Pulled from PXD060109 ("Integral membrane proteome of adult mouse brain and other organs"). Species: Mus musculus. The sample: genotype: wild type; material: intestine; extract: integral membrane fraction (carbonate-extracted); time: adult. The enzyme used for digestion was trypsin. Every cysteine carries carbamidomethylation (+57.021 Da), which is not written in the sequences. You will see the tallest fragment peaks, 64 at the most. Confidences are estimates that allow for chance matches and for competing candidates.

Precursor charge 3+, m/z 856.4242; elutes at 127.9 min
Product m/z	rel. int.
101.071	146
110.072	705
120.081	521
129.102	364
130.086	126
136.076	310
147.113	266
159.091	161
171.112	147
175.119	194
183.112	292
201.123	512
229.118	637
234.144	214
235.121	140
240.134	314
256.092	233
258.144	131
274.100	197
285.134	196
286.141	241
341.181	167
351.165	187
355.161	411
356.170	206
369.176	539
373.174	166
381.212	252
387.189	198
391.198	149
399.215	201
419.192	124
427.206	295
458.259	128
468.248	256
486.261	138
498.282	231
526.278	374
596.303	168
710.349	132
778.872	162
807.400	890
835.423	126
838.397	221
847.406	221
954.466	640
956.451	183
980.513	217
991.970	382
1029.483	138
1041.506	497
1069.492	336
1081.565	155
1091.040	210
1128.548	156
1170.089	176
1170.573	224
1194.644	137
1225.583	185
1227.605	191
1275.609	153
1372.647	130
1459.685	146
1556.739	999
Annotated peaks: immonium Q (101.07); immonium H (110.07); immonium F (120.08); y1-H2O (129.10); y1-NH3 (130.09); y1 (147.11); int. VA (171.11); a2 (201.12); b2 (229.12); y2 (234.14); int. HP (235.12); a3 (258.14); int. FH (285.13); b3 (286.14); int. AFH (356.17); b4-H2O (369.18); int. DGTV (373.17); y3 (381.21); b4 (387.19); int. SFGV (391.20); int. FGVD (419.19); int. AAFH (427.21); a5 (458.26); b5-H2O (468.25); b5 (486.26); y5 (596.30); y6 (710.35); y14++ (778.87); y7 (807.40); y15-H2O++ (838.40); y15++ (847.41); y8 (954.47); y17++ (956.45); y18++ (991.97); y19++ (1041.51); y9 (1069.49); y20++ (1091.04); y22++ (1170.09); y11 (1225.58); y23++ (1227.61); y12 (1372.65); y13 (1459.69); y14 (1556.74)
Top candidate: LDGTVVAAFHPSFGVDFPNSQFSK (firm, 99%)
Mods: none
Theoretical neutral mass: 2566.2492 Da
Explained intensity: 73%
Bonds covered: 20 of 23
Source protein: Nectin-2 (Nectin2, P32507)
Order not fixed by the main ion series: A8-F9, G14-V15, S20-Q21